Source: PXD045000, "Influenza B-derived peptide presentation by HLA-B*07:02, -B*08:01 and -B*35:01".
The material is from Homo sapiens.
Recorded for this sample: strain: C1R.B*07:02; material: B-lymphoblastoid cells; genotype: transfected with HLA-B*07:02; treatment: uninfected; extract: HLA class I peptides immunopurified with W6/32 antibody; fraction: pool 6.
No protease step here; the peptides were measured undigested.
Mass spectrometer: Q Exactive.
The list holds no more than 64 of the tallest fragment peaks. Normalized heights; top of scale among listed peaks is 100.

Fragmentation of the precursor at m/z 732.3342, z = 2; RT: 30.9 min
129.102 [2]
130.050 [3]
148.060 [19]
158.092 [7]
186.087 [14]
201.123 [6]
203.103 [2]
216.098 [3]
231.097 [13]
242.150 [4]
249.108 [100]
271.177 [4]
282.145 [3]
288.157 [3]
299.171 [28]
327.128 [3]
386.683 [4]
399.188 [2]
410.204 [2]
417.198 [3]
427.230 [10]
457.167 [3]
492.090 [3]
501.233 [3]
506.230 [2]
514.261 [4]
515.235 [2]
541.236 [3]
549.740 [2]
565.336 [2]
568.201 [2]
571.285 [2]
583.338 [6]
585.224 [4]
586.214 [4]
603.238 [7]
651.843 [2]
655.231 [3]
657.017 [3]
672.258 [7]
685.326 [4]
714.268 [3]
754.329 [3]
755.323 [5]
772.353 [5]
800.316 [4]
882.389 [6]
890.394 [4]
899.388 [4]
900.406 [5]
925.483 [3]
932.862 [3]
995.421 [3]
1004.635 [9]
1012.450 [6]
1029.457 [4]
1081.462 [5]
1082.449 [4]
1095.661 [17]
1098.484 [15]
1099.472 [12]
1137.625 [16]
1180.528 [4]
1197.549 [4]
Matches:
1. NALQSGNSQESVTE (99%)
Chemical formula: C57H94N18O27
Theoretical neutral mass: 1462.6536 Da
Precursor error: +0.2 ppm
Intensity explained: 61%
Bonds covered: 10 of 13
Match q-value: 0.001
Assigned peaks: {"y1": 148.06, "y2": 249.11, "b2": 186.09, "b3": 299.17, "b4": 427.23, "b5": 514.26, "b6": 571.29, "b7": 685.33, "b8": 772.35, "b10": 1029.46, "y1-H2O": 130.05, "y2-H2O": 231.10, "y4-H2O": 417.20, "b3-NH3": 282.15, "b4-NH3": 410.20, "b11-H2O": 1098.48, "b11-NH3": 1099.47, "b12-H2O": 1197.55, "a2": 158.09, "a3": 271.18, "internal VT": 201.12, "internal QS": 216.10, "internal LQ": 242.15, "internal SVT": 288.16}